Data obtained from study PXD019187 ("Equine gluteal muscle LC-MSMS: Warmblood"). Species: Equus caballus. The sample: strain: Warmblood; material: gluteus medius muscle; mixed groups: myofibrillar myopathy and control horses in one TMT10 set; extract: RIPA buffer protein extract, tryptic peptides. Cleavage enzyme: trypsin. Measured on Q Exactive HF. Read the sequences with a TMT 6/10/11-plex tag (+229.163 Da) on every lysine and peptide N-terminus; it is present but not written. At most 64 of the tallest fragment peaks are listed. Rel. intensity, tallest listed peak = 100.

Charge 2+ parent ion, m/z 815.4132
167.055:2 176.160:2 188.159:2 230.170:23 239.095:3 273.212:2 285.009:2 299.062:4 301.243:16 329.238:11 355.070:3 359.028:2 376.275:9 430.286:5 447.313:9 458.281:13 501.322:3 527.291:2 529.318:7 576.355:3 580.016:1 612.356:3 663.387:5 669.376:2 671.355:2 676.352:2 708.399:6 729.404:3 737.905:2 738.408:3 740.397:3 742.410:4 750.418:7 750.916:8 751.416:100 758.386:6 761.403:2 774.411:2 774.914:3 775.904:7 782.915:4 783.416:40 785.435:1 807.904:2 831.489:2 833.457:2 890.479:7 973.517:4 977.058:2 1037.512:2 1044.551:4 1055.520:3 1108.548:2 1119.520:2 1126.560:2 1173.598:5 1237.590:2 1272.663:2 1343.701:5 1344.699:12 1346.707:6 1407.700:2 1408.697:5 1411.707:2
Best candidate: VEAM[Oxidation]GM[Oxidation]SSEAK
Assignment confidence: secure
Modified residues: oxidation on M4 and oxidation on M6
Molecular formula: C61[13C]8H118N14[15N]2O24S2
Calculated mass: 1628.8155 Da
Intensity explained: 43%
Backbone bonds with an ion: 9 of 10
Taxon: Equus caballus
Residues the ladder does not order: G5-M6
Assigned peaks:
- 230.170: intact tag
- 301.243: a1
- 329.238: b1
- 376.275: y1
- 430.286: a2
- 447.313: y2
- 458.281: b2
- 501.322: a3
- 529.318: b3
- 576.355: y3
- 612.356: b4-64
- 663.387: y4
- 669.376: b5-64
- 676.352: b4
- 750.418: y5
- 783.416: precursor-64^2
- 833.457: y6-64
- 890.479: y7-64
- 1037.512: y8-64
- 1108.548: y9-64
- 1119.520: b9-64
- 1237.590: y10-64